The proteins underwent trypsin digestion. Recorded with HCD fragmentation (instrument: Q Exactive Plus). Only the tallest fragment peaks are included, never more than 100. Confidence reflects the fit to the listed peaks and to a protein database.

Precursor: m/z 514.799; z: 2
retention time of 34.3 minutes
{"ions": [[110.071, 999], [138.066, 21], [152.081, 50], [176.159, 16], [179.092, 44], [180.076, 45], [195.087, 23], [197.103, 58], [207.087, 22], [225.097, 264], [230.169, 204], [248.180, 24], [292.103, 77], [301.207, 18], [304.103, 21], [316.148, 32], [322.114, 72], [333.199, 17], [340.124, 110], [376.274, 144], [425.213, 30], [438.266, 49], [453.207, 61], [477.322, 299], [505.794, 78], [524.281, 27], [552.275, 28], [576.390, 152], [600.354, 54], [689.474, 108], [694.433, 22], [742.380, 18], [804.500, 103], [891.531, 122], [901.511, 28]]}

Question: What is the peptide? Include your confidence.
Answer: HSDLVTK(tmt)
Confidence: firm, 99%

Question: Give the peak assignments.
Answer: 376.274: y1, 477.322: y2, 576.390: y3, 689.474: y4, 804.500: y5, 891.531: y6, 225.097: b2, 340.124: b3, 453.207: b4, 552.275: b5, 207.087: b2-18, 322.114: b3-18, 197.103: a2, 425.213: a4, 524.281: a5, 505.794: precursor-18^2+, 316.148: internal-SDL, 110.071: immonium H, 230.169: tag ion